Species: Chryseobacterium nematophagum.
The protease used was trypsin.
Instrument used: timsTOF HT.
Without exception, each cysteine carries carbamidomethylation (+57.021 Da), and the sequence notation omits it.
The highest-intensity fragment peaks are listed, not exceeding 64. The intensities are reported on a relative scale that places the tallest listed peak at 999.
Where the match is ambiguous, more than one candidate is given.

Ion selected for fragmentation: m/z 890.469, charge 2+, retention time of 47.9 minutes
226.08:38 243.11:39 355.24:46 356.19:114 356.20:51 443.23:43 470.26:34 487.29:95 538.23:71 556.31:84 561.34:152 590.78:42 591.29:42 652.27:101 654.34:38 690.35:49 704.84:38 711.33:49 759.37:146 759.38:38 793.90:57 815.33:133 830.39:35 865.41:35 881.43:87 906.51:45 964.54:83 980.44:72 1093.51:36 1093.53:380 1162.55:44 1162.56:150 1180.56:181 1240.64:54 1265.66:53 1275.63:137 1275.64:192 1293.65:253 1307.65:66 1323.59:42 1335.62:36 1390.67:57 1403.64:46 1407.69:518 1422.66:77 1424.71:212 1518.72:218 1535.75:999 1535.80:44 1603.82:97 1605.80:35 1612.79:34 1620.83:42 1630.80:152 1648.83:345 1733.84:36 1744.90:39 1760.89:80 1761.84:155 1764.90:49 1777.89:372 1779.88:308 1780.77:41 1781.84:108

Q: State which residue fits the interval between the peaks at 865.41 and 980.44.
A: It works out to 115.03, which fits aspartate (D) (residue mass 115.03).

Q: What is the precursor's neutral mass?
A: Applying (m/z − 1.00728) × 2 yields 1778.923 Da.

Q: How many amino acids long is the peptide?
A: Length: 16 residues.

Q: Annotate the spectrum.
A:
- y4, 487.29
- b8, 865.41
- b9, 980.44
- b10, 1093.53
- b11, 1180.56
- b11 2+, 590.78
- b12, 1293.65
- b13, 1407.69
- b14, 1535.75
- b15, 1648.83
- y3-H2O, 355.24
- y4-NH3, 470.26
- b11-H2O, 1162.55
- b12-H2O, 1275.63
- b13-NH3, 1390.67
- b14-NH3, 1518.72
- b14-H2O 2+, 759.37
- a12, 1265.66
- a15, 1620.83
- b11 2+ 13C, 591.29

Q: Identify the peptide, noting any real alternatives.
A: VINNASHEDISINQIL
Probability: 0.99

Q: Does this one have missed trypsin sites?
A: No site was missed.

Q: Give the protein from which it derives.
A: Bacillithiol system redox-active protein YtxJ (ytxJ, A0A3M7THN8), residues 110 to 125.

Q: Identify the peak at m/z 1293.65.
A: The identity of the m/z 1293.65 peak is b12: the first 12 residues (VINNASHEDISI), charge 1+.

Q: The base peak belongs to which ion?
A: That's b14 at m/z 1535.75, in other words the first 14 residues (VINNASHEDISINQ), charge 1+.